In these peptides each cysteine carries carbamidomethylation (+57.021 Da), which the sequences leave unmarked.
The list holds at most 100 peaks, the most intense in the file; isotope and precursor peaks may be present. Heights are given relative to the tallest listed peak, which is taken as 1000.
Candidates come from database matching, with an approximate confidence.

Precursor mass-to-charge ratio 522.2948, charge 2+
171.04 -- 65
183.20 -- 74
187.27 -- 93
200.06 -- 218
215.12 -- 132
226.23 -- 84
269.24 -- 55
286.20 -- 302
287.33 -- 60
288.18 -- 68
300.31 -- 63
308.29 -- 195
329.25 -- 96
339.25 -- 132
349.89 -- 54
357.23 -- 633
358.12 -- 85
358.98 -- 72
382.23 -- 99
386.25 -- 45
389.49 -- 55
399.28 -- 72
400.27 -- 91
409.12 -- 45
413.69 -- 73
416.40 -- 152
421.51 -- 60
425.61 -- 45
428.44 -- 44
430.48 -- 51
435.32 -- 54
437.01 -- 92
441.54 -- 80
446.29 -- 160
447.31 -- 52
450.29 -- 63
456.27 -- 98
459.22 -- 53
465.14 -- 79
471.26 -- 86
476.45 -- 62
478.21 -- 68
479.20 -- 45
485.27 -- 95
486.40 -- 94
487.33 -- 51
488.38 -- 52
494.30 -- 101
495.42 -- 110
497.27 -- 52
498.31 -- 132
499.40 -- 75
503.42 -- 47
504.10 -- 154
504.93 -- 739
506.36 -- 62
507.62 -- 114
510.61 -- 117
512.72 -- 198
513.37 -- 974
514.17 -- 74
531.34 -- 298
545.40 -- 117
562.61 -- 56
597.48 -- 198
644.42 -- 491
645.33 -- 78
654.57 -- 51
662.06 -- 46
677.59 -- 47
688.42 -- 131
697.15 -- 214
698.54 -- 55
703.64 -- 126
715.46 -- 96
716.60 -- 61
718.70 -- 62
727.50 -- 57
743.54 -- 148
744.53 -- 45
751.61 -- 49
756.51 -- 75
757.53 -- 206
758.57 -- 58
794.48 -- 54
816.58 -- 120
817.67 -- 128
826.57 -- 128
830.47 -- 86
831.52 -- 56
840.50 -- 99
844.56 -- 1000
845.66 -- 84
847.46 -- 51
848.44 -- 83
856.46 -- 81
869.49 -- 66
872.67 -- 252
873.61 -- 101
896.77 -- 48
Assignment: AQSLIDQLR [almost certain, 99%]
Formula: C44H78N14O15; Monoisotopic mass: 1042.5771 Da; Precursor mass error: -2.0 ppm; Matched intensity: 27%; Cleavages seen: 7 of 8; From protein: Uncharacterized protein (MXAN_3234, Q1D7E0); Residues: 52-60; Protein's organism: Myxococcus xanthus; Residues whose order the peaks leave open: A1-Q2
Assignments: 183.20 b2-NH3, 200.06 b2, 269.24 b3-H2O, 288.18 y2, 382.23 b4-H2O, 399.28 y3-NH3, 400.27 b4, 416.40 y3, 495.42 b5-H2O, 531.34 y4, 644.42 y5, 645.33 y5 M+1, 756.51 b7, 757.53 y6, 758.57 y6 M+1, 826.57 y7-H2O, 844.56 y7, 845.66 y7 M+1, 869.49 b8

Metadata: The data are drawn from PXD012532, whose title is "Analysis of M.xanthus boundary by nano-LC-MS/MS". Sample from Myxococcus xanthus DK 1622. Proteomics of Myxococcus xanthus colony boundaries formed between wild-type DK1622 and the incompatible immunity mutant ΔMXAN_0049 on agar plates. Cells from the boundary zone are compared with cells from non-boundary interaction zones (DK1622 against DK1622 and ΔMXAN_0049 against ΔMXAN_0049), with three biological replicates each. Sample conditions: strain: DK1622; material: colony cells from interaction zone; medium: CTT agar (1.5%); pairing: wild type with wild type (non-boundary); genotype: wild type. Proteolysis: trypsin. Run on LTQ Orbitrap Velos, fragmented with CID. Expect fragment mass errors of up to 0.5 m/z.